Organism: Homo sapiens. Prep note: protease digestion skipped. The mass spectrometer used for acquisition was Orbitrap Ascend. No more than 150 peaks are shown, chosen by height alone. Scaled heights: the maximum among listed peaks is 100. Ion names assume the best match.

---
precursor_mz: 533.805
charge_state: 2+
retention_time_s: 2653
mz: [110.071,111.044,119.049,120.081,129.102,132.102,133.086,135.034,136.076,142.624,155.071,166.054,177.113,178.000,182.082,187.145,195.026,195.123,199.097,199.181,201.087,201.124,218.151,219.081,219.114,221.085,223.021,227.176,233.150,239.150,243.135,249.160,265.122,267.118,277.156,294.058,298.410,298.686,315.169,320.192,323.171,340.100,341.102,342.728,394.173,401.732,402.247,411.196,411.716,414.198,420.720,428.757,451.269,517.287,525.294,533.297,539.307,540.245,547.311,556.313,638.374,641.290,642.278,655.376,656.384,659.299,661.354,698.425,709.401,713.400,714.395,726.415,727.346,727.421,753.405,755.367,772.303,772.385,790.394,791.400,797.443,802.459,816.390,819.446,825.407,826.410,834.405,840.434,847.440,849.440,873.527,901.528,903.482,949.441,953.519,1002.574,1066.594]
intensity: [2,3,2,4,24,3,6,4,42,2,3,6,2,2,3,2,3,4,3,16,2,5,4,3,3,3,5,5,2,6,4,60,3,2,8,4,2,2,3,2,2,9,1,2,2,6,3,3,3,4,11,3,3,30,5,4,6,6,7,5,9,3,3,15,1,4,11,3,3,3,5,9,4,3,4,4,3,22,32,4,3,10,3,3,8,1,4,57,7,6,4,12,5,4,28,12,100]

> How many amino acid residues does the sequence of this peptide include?
A total of 9 residues.

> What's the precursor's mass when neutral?
The calculation (m/z − 1.00728) × 2 returns 1065.595 Da.

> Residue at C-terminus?
Leucine or isoleucine, written L/I.

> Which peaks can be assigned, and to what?
132.102 -> y1 +L, 402.247 -> y3 +NR, 539.307 -> y4 +H, 638.374 -> y5 +V, 753.405 -> y6 +D, 840.434 -> y7 +S, 420.720 -> y7^2, 953.519 -> y8 +L, 227.176 -> b2 +IL, 411.716 -> y7-H2O^2, 199.181 -> a2, 525.294 -> parent-NH3^2, 110.071 -> Imm-H

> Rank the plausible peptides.
1. ILSDVHNRL | almost certain

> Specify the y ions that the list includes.
y1, y3, y4, y5, y6, y7 and y8.

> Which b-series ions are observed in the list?
b2.

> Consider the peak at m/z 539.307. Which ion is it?
The identity of the m/z 539.307 peak is y4: the last 4 residues (HNRL), charge 1+.